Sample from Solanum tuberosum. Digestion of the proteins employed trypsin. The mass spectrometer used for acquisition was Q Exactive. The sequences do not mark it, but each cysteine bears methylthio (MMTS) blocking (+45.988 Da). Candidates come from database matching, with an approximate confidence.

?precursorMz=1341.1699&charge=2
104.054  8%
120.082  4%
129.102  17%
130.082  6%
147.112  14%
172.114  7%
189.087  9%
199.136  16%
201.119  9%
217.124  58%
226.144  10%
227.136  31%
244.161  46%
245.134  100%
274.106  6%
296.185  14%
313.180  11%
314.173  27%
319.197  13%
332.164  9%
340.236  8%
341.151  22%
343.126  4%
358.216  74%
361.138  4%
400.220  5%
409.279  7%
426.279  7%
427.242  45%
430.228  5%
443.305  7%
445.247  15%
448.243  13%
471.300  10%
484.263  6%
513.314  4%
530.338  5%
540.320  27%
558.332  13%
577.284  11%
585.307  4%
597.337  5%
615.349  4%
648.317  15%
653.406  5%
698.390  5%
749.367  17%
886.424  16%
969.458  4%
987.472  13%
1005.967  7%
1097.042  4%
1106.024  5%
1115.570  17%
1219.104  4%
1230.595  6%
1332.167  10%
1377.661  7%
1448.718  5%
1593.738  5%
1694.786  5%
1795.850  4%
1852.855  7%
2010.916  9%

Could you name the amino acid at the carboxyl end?
K = lysine.

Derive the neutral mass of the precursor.
M = (m/z − 1.00728) × 2 = 2680.325 Da.

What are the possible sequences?
MLLLSLGTGTTSEFDKTHTAEETAK (confidence 0.99)

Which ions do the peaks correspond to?
M immonium = 104.054 | F immonium = 120.082 | y1-H2O = 129.102 | y1 = 147.112 | internal-TS = 189.087 | b2 = 245.134 | y3 = 319.197 | b3 = 358.216 | y4-H2O = 430.228 | a4 = 443.305 | y4 = 448.243 | b4 = 471.300 | a5 = 530.338 | b5-H2O = 540.320 | b5 = 558.332 | y5 = 577.284 | y6 = 648.317 | b6-H2O = 653.406 | y7 = 749.367 | y8 = 886.424 | y9-H2O = 969.458 | y9 = 987.472 | y19(2+) = 1005.967 | y21(2+) = 1106.024 | y10 = 1115.570 | y23(2+) = 1219.104 | y11 = 1230.595 | parent-H2O(2+) = 1332.167 | y12 = 1377.661 | y14 = 1593.738 | y15 = 1694.786 | y16 = 1795.850 | y17 = 1852.855 | y19 = 2010.916